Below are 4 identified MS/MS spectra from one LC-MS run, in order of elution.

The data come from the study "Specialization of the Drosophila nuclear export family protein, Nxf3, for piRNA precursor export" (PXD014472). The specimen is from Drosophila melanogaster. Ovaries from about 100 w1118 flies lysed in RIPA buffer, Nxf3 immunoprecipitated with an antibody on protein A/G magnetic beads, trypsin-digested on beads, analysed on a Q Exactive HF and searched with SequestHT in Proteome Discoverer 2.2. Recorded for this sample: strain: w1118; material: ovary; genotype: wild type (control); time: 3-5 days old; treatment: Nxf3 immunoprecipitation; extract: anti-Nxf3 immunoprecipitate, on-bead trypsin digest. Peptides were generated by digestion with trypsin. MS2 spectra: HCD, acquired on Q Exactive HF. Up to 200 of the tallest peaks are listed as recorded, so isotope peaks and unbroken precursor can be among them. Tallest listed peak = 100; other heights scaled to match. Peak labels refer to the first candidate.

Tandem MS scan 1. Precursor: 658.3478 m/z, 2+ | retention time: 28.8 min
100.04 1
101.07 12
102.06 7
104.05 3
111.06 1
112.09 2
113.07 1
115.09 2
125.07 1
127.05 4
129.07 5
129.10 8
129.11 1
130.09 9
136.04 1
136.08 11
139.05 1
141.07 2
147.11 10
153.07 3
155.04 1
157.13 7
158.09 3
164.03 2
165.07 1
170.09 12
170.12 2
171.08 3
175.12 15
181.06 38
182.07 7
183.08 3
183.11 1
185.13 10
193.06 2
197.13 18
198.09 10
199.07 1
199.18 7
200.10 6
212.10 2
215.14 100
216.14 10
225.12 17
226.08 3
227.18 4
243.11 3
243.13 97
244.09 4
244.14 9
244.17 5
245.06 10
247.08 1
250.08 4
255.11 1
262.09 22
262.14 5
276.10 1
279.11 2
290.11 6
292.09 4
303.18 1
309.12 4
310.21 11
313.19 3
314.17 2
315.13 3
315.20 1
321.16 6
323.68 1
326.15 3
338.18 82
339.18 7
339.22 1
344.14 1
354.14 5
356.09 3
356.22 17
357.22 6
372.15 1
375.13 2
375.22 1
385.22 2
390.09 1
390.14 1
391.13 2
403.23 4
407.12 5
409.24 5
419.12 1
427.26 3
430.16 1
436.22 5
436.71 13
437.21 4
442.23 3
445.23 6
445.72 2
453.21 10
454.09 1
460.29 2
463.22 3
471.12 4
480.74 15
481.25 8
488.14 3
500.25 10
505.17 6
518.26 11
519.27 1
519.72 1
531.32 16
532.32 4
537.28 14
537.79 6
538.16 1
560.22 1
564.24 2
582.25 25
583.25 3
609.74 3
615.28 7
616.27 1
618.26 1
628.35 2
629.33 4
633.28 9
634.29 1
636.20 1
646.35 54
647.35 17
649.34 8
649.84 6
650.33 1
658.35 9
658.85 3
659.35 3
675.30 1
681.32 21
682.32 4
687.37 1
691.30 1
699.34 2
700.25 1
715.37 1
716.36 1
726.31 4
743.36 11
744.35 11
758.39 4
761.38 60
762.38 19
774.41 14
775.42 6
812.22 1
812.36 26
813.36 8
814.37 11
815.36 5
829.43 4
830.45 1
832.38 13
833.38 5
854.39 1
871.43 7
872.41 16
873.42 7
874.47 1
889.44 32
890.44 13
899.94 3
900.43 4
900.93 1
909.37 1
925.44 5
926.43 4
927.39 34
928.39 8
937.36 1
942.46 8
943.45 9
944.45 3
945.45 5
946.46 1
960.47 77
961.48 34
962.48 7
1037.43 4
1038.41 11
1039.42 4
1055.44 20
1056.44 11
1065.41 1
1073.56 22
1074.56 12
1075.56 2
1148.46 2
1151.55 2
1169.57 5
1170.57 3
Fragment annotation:
147.11 y1+
262.14 y2+
375.22 y3+
531.32 y4+
646.35 y5+
323.68 y5++
761.38 y6+
889.44 y7+
445.23 y7++
960.47 y8+
480.74 y8++
1073.56 y9+
537.28 y9++
243.13 b2+
356.22 b3+
427.26 b4+
1169.57 b10+
129.10 y1-H2O+
130.09 y1-NH3+
628.35 y5-H2O+
629.33 y5-NH3+
744.35 y6-NH3+
871.43 y7-H2O+
872.41 y7-NH3+
436.22 y7-H2O++
436.71 y7-NH3++
942.46 y8-H2O+
943.45 y8-NH3+
225.12 b2-H2O+
409.24 b4-H2O+
519.27 b9-NH3++
102.06 a1+
215.14 a2+
649.34 precursor-H2O++
658.35 precursor++
157.13 internal IA-CO
185.13 internal IA
199.18 internal LI-CO
200.10 internal AQ
227.18 internal LI
244.09 internal QN[Deamidated]
313.19 internal IAQ
315.13 internal AQN[Deamidated]
385.22 internal DRL
430.16 internal AQN[Deamidated]D
500.25 internal N[Deamidated]DRL
101.07 imm. Q
112.09 imm. R-NH3
216.14 a2+ M+1
244.14 b2+ M+1
357.22 b3+ M+1
437.21 y7-NH3++ M+1
481.25 y8++ M+1
532.32 y4+ M+1
537.79 y9++ M+1
647.35 y5+ M+1
649.84 precursor-H2O++ M+1
658.85 precursor++ M+1
659.35 precursor++ M+2
762.38 y6+ M+1
873.42 y7-NH3+ M+1
890.44 y7+ M+1
944.45 y8-NH3+ M+1
961.48 y8+ M+1
962.48 y8+ M+2
1074.56 y9+ M+1
1075.56 y9+ M+2
1170.57 b10+ M+1
Assignment: ELIAQN[Deamidated]DRLDK
Probability correct: 0.99
Error: +2.4 ppm
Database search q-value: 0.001
Measured neutral mass: 1314.681 Da
Stretches of unproven order: E1-L2

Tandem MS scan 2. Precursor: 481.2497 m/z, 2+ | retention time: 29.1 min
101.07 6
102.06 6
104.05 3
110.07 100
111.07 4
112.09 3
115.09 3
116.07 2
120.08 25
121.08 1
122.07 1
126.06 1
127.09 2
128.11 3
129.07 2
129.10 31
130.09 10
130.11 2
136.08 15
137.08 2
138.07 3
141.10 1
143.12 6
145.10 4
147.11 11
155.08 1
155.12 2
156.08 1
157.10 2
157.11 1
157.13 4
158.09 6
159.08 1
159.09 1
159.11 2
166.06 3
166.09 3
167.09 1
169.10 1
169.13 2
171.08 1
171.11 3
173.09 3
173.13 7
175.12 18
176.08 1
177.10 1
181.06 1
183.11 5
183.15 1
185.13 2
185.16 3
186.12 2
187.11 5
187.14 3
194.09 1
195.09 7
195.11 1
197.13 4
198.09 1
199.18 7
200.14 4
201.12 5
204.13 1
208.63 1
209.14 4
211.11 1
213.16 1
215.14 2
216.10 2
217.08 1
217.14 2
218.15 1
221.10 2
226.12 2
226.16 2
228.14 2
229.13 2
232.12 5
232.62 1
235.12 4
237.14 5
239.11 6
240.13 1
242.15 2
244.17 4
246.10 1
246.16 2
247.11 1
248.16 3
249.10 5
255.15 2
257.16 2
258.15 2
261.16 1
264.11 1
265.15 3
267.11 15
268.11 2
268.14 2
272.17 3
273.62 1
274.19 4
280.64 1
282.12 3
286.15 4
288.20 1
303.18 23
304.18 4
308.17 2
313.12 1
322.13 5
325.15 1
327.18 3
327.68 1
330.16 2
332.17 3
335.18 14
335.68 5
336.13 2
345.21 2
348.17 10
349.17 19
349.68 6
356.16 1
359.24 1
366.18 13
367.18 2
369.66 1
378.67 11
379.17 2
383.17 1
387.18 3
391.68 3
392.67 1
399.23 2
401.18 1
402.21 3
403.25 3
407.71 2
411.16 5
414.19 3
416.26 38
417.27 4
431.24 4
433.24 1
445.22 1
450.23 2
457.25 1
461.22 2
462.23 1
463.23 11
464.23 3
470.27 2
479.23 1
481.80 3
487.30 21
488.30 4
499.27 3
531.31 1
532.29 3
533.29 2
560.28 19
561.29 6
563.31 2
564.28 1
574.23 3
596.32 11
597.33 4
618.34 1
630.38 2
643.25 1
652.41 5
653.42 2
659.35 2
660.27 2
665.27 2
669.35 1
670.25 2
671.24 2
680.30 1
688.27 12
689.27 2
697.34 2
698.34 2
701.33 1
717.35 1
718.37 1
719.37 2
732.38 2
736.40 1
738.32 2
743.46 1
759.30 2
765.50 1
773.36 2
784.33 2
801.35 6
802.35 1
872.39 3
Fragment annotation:
166.09 y1+
265.15 y2+
402.21 y3+
499.27 y4+
596.32 y5+
267.11 b2+
366.18 b3+
463.23 b4+
232.12 b4++
560.28 b5+
280.64 b5++
697.34 b6+
349.17 b6++
249.10 b2-H2O+
348.17 b3-H2O+
445.22 b4-H2O+
239.11 a2+
532.29 a5+
669.35 a6+
332.17 internal PPH
431.24 internal VPPH
102.06 imm. E
110.07 imm. H
120.08 imm. F
111.07 imm. H M+1
121.08 imm. F M+1
232.62 b4++ M+1
268.11 b2+ M+1
349.68 b6++ M+1
367.18 b3+ M+1
464.23 b4+ M+1
533.29 a5+ M+1
561.29 b5+ M+1
597.33 y5+ M+1
698.34 b6+ M+1
Assignment: HEVPPHVF
Probability correct: 0.98
Error: +3.2 ppm
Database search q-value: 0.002
Measured neutral mass: 960.485 Da
Termini: one end was not made by the enzyme
Stretches of unproven order: H1-E2

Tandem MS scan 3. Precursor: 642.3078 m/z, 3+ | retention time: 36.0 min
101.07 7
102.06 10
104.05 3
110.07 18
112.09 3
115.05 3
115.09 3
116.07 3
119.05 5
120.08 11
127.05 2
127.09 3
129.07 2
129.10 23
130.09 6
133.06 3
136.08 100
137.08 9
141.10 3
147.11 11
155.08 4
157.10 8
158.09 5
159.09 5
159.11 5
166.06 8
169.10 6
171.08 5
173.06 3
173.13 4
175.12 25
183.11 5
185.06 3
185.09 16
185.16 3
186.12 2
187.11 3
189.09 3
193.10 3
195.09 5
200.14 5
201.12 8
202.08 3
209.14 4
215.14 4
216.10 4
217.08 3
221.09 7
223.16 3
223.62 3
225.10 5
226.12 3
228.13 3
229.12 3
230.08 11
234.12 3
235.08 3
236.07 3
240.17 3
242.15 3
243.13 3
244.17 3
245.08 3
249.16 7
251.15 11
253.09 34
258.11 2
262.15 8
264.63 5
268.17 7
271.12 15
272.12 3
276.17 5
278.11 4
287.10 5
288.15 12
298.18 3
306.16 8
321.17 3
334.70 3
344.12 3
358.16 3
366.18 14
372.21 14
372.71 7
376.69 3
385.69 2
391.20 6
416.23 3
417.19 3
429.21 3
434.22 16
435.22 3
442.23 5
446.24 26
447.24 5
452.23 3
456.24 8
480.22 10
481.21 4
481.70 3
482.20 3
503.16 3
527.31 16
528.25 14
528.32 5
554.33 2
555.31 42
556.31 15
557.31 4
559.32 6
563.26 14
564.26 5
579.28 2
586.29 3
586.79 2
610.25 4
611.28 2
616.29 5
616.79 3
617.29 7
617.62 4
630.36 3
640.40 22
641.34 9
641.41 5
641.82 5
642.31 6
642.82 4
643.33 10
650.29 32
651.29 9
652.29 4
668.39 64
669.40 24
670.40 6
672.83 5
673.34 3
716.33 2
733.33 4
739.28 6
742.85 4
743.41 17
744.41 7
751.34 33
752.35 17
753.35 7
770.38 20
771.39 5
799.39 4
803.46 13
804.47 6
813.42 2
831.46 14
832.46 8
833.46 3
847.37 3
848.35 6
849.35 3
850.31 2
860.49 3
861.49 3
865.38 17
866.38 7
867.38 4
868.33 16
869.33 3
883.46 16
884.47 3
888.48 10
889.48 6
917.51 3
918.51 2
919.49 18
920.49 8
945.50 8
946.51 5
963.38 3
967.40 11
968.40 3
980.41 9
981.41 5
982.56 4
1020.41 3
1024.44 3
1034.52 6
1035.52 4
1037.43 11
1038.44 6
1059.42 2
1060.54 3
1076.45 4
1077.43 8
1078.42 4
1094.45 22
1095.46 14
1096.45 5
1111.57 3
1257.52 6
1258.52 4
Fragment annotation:
175.12 y1+
306.16 y2+
434.22 y3+
563.26 y4+
650.29 y5+
751.34 y6+
865.38 y7+
980.41 y8+
1037.43 y9+
1094.45 y10+
1257.52 y11+
288.15 b2+
456.24 b4+
555.31 b5+
668.39 b6+
334.70 b6++
831.46 b7+
416.23 b7++
888.48 b8+
945.50 b9+
158.09 y1-NH3+
417.19 y3-NH3+
733.33 y6-H2O+
847.37 y7-H2O+
848.35 y7-NH3+
963.38 y8-NH3+
481.70 y8-H2O++
482.20 y8-NH3++
1020.41 y9-NH3+
1076.45 y10-H2O+
1077.43 y10-NH3+
271.12 b2-NH3+
527.31 a5+
640.40 a6+
803.46 a7+
115.05 internal GG
141.10 internal PA-CO
169.10 internal PA
171.08 internal TS-H2O
173.06 internal GN[Deamidated]
189.09 internal TS
193.10 internal YG-CO
202.08 internal N[Deamidated]N-CO
216.10 internal NT
217.08 internal SE
221.09 internal YG
230.08 internal N[Deamidated]N
258.11 internal EQ
268.17 internal PAV
278.11 internal YGG
287.10 internal GN[Deamidated]N
344.12 internal GGN[Deamidated]N
391.20 internal LYGG
101.07 imm. Q
102.06 imm. E
104.05 imm. M
112.09 imm. R-NH3
136.08 imm. Y
137.08 imm. Y M+1
272.12 b2-NH3+ M+1
435.22 y3+ M+1
528.32 a5+ M+1
556.31 b5+ M+1
557.31 b5+ M+2
564.26 y4+ M+1
651.29 y5+ M+1
669.40 b6+ M+1
670.40 b6+ M+2
752.35 y6+ M+1
753.35 y6+ M+2
804.47 a7+ M+1
832.46 b7+ M+1
833.46 b7+ M+2
849.35 y7-NH3+ M+1
866.38 y7+ M+1
867.38 y7+ M+2
889.48 b8+ M+1
946.51 b9+ M+1
981.41 y8+ M+1
1038.44 y9+ M+1
1078.42 y10-NH3+ M+1
1095.46 y10+ M+1
1096.45 y10+ M+2
1258.52 y11+ M+1
Assignment: MRPAVLYGGN[Deamidated]NTSEQMR
Probability correct: 0.95
Error: +4.4 ppm
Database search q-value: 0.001
Measured neutral mass: 1923.902 Da
Stretches of unproven order: M1-R2, P3-A4

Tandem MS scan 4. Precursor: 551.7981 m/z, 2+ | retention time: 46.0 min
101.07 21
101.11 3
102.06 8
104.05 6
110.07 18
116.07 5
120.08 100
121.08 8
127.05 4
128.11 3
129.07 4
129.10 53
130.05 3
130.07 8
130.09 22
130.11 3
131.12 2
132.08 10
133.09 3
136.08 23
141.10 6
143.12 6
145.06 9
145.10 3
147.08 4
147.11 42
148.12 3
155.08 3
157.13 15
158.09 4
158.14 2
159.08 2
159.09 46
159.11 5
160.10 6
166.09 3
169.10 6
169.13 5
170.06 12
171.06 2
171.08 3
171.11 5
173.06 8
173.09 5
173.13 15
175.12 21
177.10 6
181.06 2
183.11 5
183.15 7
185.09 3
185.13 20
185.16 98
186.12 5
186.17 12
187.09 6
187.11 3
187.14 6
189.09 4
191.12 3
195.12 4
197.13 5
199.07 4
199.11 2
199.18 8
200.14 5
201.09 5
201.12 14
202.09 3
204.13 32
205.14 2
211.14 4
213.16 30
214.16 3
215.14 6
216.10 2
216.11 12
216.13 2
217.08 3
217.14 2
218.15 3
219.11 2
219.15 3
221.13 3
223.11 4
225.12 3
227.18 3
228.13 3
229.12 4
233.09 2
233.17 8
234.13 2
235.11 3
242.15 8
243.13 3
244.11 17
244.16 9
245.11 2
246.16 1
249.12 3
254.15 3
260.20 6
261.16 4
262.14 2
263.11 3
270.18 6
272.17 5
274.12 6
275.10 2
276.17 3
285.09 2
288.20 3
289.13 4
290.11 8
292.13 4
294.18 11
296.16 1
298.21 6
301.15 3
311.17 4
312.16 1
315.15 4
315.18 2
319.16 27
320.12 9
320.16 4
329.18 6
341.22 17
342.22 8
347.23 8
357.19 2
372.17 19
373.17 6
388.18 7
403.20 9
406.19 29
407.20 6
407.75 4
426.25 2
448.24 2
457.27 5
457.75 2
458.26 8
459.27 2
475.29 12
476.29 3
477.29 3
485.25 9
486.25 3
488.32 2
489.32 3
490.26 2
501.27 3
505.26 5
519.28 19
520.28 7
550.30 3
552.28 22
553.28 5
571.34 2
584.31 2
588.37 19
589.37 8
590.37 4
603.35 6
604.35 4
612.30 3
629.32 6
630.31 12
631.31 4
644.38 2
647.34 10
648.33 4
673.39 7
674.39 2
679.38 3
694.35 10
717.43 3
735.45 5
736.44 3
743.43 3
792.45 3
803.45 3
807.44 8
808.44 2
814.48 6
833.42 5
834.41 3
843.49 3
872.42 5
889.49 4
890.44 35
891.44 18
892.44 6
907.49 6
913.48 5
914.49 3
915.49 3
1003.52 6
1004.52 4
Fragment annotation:
147.11 y1+
204.13 y2+
319.16 y3+
406.19 y4+
519.28 y5+
647.34 y6+
833.42 y7+
890.44 y8+
1003.52 y9+
213.16 b2+
270.18 b3+
584.31 b5+
129.10 y1-H2O+
130.09 y1-NH3+
186.12 y2-H2O+
187.11 y2-NH3+
301.15 y3-H2O+
388.18 y4-H2O+
501.27 y5-H2O+
629.32 y6-H2O+
630.31 y6-NH3+
872.42 y8-H2O+
185.16 a2+
311.17 internal QLS-H2O
329.18 internal QLS
372.17 internal GWQ
373.17 internal LSN[Deamidated]G
485.25 internal LGWQ
101.07 imm. Q
101.11 imm. K
159.09 imm. W
148.12 y1+ M+1
160.10 imm. W M+1
186.17 a2+ M+1
205.14 y2+ M+1
214.16 b2+ M+1
320.16 y3+ M+1
407.20 y4+ M+1
486.25 internal LGWQ M+1
520.28 y5+ M+1
631.31 y6-NH3+ M+1
891.44 y8+ M+1
892.44 y8+ M+2
1004.52 y9+ M+1
Assignment: VLGWQLSN[Deamidated]GK
Probability correct: 0.99
Error: -0.2 ppm
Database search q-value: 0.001
Measured neutral mass: 1101.582 Da
Stretches of unproven order: none